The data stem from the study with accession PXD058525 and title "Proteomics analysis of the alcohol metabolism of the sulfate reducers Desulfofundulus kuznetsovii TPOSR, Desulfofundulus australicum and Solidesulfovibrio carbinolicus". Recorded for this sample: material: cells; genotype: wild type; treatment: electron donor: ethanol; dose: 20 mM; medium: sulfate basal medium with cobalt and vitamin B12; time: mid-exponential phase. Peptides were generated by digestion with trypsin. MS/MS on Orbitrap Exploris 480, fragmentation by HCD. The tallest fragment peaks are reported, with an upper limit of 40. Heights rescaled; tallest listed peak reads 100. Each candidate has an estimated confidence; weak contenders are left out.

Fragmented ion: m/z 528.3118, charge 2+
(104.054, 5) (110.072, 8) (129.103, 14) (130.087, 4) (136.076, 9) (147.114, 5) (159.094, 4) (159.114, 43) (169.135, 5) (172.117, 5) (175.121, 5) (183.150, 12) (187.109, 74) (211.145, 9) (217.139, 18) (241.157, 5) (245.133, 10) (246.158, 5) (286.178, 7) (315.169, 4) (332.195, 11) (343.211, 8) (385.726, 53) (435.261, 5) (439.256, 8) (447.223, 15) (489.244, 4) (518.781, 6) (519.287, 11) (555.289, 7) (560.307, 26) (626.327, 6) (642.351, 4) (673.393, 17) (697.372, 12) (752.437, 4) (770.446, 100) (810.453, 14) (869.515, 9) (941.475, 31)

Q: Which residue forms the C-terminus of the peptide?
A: Lysine (K)

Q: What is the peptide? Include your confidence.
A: SVVPLIDQGK
Confidence: 0.99

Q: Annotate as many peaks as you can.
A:
y1-H2O: 129.103
y1-NH3: 130.087
y1: 147.114
a2: 159.114
int PL-CO: 183.150
b2: 187.109
int PL: 211.145
b3: 286.178
y3-NH3: 315.169
y3: 332.195
y7^2+: 385.726
y8^2+: 435.261
int PLID: 439.256
y4: 447.223
y5: 560.307
y6: 673.393
y7-H2O: 752.437
y7: 770.446
y8: 869.515
Probably co-isolated: MILAAPDARP, charge 2, m/z 527.79; its peaks: b2 245.133, y3 343.211, y5 555.289, y6 626.327, y7 697.372, y8 810.453